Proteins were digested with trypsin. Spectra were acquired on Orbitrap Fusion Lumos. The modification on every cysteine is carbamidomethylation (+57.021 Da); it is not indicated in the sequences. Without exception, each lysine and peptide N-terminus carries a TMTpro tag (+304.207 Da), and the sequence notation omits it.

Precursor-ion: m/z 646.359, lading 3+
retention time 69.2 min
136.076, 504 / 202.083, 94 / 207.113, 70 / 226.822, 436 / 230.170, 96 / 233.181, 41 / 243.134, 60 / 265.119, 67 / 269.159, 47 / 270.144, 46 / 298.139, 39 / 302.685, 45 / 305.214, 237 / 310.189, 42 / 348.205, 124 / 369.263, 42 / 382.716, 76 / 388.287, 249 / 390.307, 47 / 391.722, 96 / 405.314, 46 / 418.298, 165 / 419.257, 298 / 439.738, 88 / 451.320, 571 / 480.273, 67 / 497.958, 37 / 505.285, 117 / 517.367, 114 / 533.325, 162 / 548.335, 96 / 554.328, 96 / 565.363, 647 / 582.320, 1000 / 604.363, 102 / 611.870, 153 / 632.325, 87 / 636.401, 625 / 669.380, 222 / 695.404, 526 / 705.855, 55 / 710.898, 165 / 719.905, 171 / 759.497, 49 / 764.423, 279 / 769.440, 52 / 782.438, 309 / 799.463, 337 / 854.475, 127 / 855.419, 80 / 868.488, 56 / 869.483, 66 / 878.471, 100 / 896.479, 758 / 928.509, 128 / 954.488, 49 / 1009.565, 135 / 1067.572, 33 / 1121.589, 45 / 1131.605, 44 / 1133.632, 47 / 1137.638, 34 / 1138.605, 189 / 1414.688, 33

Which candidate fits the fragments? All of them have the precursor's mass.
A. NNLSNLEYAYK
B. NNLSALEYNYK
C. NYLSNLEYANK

Chosen: C (NYLSNLEYANK).

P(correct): 99%
Peak annotations: 136.08: immonium Y, 202.08: int SN, 243.13: int LE, 305.21: intact tag, 310.19: y_3-NH3²⁺, 391.72: y_4-NH3²⁺, 419.26: b_1, 451.32: y_1, 548.34: y_2-NH3, 554.33: a_2, 565.36: y_2, 582.32: b_2, 636.40: y_3, 695.40: b_3, 764.42: b_4-H2O, 782.44: b_4, 799.46: y_4, 868.49: a_5, 878.47: b_5-H2O, 896.48: b_5, 928.51: y_5, 1009.57: b_6, 1121.59: b_7-NH3, 1138.61: b_7